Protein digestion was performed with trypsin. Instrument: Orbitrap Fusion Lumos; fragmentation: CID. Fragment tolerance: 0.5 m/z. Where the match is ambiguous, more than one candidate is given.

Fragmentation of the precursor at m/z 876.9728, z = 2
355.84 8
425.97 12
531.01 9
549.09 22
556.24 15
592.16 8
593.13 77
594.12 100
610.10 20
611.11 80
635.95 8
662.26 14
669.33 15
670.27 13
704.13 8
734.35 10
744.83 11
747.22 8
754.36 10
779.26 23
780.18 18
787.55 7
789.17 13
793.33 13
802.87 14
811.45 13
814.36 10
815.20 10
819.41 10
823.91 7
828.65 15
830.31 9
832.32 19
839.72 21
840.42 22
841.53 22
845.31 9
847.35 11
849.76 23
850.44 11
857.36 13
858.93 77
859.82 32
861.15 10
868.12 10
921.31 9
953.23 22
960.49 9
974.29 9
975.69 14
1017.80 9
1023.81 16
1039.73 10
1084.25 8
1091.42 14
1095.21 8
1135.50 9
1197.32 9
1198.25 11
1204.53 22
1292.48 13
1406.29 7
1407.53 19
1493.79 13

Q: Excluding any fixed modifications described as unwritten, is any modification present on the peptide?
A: Modifications to report: none.

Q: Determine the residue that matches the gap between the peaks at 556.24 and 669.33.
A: The gap is 113.09, which matches leucine or isoleucine (L/I), residue mass 113.08.

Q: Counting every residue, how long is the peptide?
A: 15 residues.

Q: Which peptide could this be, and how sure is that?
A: TVIELIYQMLSDSKL
ID confidence: confident

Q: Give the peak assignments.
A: {"549.09": "y5", "556.24": "b5", "662.26": "y6", "669.33": "b6", "793.33": "y7", "811.45": "b14++", "814.36": "b7-H2O", "832.32": "b7", "868.12": "precursor-H2O++", "921.31": "y8", "960.49": "b8", "1091.42": "b9", "1204.53": "b10", "1493.79": "b13"}